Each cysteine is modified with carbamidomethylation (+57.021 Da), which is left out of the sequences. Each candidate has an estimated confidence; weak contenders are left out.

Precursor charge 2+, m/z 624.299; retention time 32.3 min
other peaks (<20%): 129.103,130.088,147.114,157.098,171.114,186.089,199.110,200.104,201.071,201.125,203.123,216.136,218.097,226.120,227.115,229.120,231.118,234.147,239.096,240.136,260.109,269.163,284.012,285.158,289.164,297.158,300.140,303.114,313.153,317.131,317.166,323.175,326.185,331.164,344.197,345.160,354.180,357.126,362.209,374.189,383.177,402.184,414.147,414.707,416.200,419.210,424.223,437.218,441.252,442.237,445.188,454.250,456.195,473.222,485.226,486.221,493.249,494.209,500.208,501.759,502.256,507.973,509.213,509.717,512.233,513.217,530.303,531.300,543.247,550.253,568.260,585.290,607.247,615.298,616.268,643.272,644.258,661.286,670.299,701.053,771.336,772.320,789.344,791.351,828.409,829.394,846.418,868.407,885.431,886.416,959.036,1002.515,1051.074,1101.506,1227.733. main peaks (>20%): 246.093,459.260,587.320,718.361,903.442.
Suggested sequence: GGMVGQMGAPQSK
ID confidence: 99%
Chemical formula: C50H86N16O17S2; Calculated monoisotopic mass: 1246.5798 Da; Matched intensity: 82%; Bonds covered: 9 of 12; Species: Homo sapiens; Observed mass: 1246.583 Da; Residues the ladder does not order: G1-M3, G8-A9
Peak labels:
ion	m/z
y1-H2O	129.103
y1-NH3	130.088
y1	147.114
internal-VG	157.098
internal-GQ	186.089
internal-MV-CO	203.123
y2-H2O	216.136
a3	218.097
internal-PQ	226.120
internal-MV	231.118
y2	234.147
b3	246.093
internal-QM	260.109
y6-H2O++	285.158
internal-APQ	297.158
internal-PQS	313.153
internal-GQM	317.131
a4	317.166
y3-H2O	344.197
b4	345.160
internal-GAPQ	354.180
y3	362.209
a5	374.189
b5	402.184
y8-H2O++	414.707
internal-MVGQ	416.200
y4-H2O	441.252
y4-NH3	442.237
y4	459.260
y10-NH3++	493.249
y10++	501.759
y10++ 13C	502.256
b6-H2O	512.233
b6-NH3	513.217
y6	587.320
precursor-H2O++	615.298
b7-H2O	643.272
b7-NH3	644.258
b7	661.286
y7	718.361
b9-H2O	771.336
b9-NH3	772.320
b9	789.344
y8-H2O	828.409
y8-NH3	829.394
y8	846.418
y9-H2O	885.431
y9-NH3	886.416
y9	903.442
y10	1002.515

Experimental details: This one is from Homo sapiens. Frag. method: HCD.